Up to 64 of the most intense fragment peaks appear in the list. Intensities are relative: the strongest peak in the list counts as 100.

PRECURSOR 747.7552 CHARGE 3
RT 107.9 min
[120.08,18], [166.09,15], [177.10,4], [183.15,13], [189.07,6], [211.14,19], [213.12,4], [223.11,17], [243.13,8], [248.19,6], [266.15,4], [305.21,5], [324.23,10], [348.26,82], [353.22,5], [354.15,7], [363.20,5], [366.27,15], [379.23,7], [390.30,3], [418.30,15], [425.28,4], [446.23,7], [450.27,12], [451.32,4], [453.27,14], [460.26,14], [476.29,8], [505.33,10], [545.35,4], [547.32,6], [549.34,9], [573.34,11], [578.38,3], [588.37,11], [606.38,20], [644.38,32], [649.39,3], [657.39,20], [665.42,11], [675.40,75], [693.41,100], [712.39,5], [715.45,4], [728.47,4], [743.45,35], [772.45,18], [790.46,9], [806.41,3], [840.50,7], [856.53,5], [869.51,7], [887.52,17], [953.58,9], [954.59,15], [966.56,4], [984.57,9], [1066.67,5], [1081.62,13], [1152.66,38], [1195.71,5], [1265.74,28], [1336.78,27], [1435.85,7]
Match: (+304.21)-LSTSPPPPAIAVPLLEMGF, probability 0.99
Mods: a TMTpro tag on the N-terminus
Chemical formula: C99[13C]7H170N20[15N]2O28S
Monoisotopic mass: 2240.2451 Da
Mass error: -0.6 ppm
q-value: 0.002
Protein match: HECT and RLD domain containing E3 ubiquitin protein ligase family member 1 (Herc1, A0A0G2JTT6)
Location: 2742-2760
Measured neutral mass: 2240.244 Da
Specificity: one end was not made by the enzyme
Stretches of unproven order: P13-E16
What each peak is: 693.41 b4 | 675.40 b4-H2O | 1152.66 b9 | 1265.74 b10 | 1336.78 b11 | 606.38 b3 | 211.14 internal-PL | 772.45 b5-H2O | 120.08 Imm-F | 223.11 y2 | 887.52 b6 | 418.30 b1 | 166.09 y1 | 453.27 internal-PLLE | 460.26 internal-PPPPA | 1081.62 b8 | 183.15 internal-PL-CO | 450.27 internal-PPAIA | 573.34 internal-PPPPAI | 665.42 a4 | 588.37 b3-H2O | 324.23 internal-PLL | 505.33 b2 | 549.34 internal-PPAIAV | 984.57 b7 | 790.46 b5 | 476.29 internal-PPPAI | 243.13 internal-LE | 869.51 b6-H2O | 354.15 y3 | 379.23 internal-PPAI | 1435.85 b12 | 547.32 internal-PPPAIA | 189.07 internal-MG | 363.20 internal-PPPA | 353.22 internal-PAIA | 305.21 cleaved tag | 966.56 b7-H2O | 266.15 internal-PPA | 390.30 a1 | 578.38 a3 | 806.41 y7

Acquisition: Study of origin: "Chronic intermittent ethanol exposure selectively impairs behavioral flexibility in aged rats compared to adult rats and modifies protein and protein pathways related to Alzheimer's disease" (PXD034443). Species sampled: Rattus norvegicus. Recorded for this sample: material: hippocampus; time: aged (70 weeks old at start); tmt mix: ethanol gavage and water gavage rats; fraction: 13. Enzyme used for proteolysis: trypsin. Instrument of acquisition: Q Exactive HF.